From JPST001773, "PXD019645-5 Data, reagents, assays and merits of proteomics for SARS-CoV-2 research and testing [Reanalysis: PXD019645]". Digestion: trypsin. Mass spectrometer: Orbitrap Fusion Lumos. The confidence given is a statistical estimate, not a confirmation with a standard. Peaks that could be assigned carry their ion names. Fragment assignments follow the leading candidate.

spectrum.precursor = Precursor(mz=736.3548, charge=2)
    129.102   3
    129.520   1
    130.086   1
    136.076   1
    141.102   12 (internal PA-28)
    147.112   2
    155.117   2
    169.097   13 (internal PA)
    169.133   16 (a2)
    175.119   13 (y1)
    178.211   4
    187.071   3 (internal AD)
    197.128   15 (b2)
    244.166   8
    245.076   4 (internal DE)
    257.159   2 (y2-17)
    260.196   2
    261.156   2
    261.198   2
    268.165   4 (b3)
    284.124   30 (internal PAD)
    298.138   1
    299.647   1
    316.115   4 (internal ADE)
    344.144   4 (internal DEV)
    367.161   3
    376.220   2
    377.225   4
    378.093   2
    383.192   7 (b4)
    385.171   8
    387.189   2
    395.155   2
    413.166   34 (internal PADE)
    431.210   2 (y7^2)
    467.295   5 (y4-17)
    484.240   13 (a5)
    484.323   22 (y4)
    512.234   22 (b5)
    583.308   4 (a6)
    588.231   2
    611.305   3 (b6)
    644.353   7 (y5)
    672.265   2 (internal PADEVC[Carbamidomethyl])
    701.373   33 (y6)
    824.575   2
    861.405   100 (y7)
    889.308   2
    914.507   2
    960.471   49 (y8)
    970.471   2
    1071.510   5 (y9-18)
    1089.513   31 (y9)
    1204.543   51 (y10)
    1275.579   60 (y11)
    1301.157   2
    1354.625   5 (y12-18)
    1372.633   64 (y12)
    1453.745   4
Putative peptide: VPADEVC[Carbamidomethyl]GC[Carbamidomethyl]PLVR
Chance of being right: 99%
Calculated monoisotopic mass: 1470.6959 Da
Precursor mass error: -0.6 ppm
Intensity explained: 90%
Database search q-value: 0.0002
Neutral mass: 1470.695 Da